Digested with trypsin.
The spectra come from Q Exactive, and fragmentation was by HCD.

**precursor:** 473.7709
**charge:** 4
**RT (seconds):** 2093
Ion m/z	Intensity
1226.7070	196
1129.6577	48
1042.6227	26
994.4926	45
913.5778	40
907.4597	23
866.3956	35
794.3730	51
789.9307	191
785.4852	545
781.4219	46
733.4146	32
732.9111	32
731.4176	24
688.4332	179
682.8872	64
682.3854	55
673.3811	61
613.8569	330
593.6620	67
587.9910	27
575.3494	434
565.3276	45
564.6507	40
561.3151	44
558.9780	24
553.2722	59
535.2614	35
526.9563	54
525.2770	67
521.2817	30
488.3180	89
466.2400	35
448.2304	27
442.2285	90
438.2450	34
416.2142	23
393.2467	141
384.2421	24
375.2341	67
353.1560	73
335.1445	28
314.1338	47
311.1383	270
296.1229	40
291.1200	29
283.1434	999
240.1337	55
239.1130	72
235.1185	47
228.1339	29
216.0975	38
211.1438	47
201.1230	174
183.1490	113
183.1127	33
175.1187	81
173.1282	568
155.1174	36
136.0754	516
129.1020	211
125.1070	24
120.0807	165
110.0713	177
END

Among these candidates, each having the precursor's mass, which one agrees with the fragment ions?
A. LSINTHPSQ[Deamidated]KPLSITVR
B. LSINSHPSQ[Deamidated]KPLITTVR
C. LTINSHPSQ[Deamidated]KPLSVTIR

A: LSINTHPSQ[Deamidated]KPLSITVR. The number of matched b and y ions is 20 for A, 8 for B and 14 for C.

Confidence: 0.99
Peak assignments:
| m/z | ion |
|---|---|
| 175.1187 | y1 |
| 375.2341 | y3 |
| 488.3180 | y4 |
| 575.3494 | y5 |
| 688.4332 | y6 |
| 785.4852 | y7 |
| 393.2467 | y7^2 |
| 913.5778 | y8 |
| 1042.6227 | y9 |
| 1129.6577 | y10 |
| 565.3276 | y10^2 |
| 1226.7070 | y11 |
| 613.8569 | y11^2 |
| 682.3854 | y12^2 |
| 732.9111 | y13^2 |
| 789.9307 | y14^2 |
| 526.9563 | y14^3 |
| 564.6507 | y15^3 |
| 593.6620 | y16^3 |
| 201.1230 | b2 |
| 384.2421 | y7-18^2 |
| 673.3811 | y12-18^2 |
| 781.4219 | y14-17^2 |
| 183.1127 | b2-18 |
| 173.1282 | a2 |
| 183.1490 | int PL-28 |
| 211.1438 | int PL |
| 216.0975 | int NT |
| 228.1339 | int IN |
| 235.1185 | int HP |
| 239.1130 | int TH |
| 296.1229 | int PSQ[Deamidated]-18 |
| 314.1338 | int PSQ[Deamidated] |
| 335.1445 | int NTH-18 |
| 353.1560 | int NTH |
| 416.2142 | int SINT |
| 442.2285 | int PSQ[Deamidated]K |
| 466.2400 | int INTH |
| 110.0713 | imm H |
| 682.8872 | y12^2 M+1 |
| 733.4146 | y13^2 M+1 |